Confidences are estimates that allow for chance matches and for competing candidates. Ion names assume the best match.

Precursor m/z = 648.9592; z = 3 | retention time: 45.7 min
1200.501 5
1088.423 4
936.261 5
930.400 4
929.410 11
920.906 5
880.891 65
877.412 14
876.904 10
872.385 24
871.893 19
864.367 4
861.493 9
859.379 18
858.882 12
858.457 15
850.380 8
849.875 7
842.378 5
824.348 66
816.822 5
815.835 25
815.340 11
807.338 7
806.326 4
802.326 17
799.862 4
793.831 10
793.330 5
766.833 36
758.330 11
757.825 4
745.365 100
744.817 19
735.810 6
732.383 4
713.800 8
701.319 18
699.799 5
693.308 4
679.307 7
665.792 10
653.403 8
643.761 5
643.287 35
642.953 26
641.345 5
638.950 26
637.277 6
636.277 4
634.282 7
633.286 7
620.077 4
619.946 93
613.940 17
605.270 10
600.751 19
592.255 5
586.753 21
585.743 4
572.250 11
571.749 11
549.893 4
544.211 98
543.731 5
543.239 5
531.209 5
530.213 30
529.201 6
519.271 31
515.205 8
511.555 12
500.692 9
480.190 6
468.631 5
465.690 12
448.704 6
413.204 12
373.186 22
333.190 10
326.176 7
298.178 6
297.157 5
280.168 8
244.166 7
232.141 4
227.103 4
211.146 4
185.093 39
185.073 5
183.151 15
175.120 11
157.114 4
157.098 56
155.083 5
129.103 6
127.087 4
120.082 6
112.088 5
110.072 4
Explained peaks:
175.120 → y1+ +R
232.141 → y2+ +G
333.190 → y3+ +T
519.271 → y4+ +W
745.365 → y6+ +PE
373.186 → y6++
858.457 → y7+ +L
592.255 → y10++ +SAE[+37.9469]
665.792 → y11++ +F
701.319 → y12++ +A
766.833 → y13++ +M
824.348 → y14++ +D
880.891 → y15++ +L
929.410 → y16++ +P
619.946 → y16+++
185.093 → b2+ +SP
298.178 → b3+ +L
413.204 → b4+ +D
1200.501 → b11+
757.825 → y13-H2O++
815.340 → y14-H2O++
815.835 → y14-NH3++
871.893 → y15-H2O++
872.385 → y15-NH3++
920.906 → y16-NH3++
280.168 → b3-H2O+
157.098 → a2+
642.953 → p-H2O+++
643.287 → p-NH3+++
183.151 → internal PL-CO
211.146 → internal PL
227.103 → internal PE
112.088 → immonium R-NH3
120.082 → immonium F
Potential peptides:
1) SPLDMAFSAELPEWTGR with a calcium ion in place of two protons (+37.947 Da) (unlocalised): 90%
Observed mass: 1943.856 Da

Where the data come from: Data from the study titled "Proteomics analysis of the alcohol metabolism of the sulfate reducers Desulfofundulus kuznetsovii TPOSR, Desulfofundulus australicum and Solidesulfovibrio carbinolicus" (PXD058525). Conditions of this sample: material: cells; genotype: wild type; treatment: electron donor: methanol; dose: 20 mM; medium: sulfate basal medium with cobalt and vitamin B12; time: mid-exponential phase. The digestion used trypsin. Mass spectrometer: Orbitrap Exploris 480. Fragmentation method: HCD.